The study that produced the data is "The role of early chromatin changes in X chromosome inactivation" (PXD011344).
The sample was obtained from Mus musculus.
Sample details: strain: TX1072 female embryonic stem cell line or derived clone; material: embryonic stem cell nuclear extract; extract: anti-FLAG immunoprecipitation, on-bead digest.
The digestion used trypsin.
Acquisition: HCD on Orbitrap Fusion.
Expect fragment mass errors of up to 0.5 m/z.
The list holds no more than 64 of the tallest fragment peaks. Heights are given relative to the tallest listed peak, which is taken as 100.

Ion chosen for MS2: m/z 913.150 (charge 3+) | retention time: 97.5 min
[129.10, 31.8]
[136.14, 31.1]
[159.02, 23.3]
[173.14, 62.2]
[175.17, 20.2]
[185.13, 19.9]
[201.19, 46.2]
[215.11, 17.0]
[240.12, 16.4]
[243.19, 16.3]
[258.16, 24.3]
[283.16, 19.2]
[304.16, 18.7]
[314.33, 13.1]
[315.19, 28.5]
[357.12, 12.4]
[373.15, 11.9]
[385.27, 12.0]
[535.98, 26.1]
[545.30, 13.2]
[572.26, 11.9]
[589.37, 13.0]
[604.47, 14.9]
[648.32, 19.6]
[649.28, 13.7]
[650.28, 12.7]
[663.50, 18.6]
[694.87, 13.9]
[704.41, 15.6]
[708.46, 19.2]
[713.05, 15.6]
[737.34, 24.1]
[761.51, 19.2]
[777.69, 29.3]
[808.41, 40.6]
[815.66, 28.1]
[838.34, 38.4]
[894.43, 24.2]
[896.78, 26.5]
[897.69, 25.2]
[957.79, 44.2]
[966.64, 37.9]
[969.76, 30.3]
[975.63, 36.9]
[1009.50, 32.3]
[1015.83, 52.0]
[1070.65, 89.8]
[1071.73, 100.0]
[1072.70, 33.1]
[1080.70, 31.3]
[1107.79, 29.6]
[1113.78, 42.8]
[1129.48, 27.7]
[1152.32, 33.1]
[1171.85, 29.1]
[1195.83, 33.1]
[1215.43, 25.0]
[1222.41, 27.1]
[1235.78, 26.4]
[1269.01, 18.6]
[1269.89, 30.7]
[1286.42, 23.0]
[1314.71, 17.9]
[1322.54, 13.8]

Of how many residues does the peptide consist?
It has 24 residues.

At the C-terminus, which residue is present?
Arginine (R)

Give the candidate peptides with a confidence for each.
TVFSSWVQQSATTMLPLVISKEER
Probability: 99%
Other candidates: -

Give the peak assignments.
159.02 (Imm-W) | 173.14 (a2) | 175.17 (y1) | 201.19 (b2) | 304.16 (y2) | 535.98 (y9++) | 648.32 (y5) | 708.46 (y12++ or b6) | 761.51 (y6) | 838.34 (y15++) | 1015.83 (y18++) | 1070.65 (y9) | 1152.32 (y20++) | 1195.83 (y21++) | 1269.01 (y22++) | 1314.71 (y11) | 1322.54 (b12)

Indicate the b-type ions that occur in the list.
b2 and b12.

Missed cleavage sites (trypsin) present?
The number of missed sites is 1: after K21.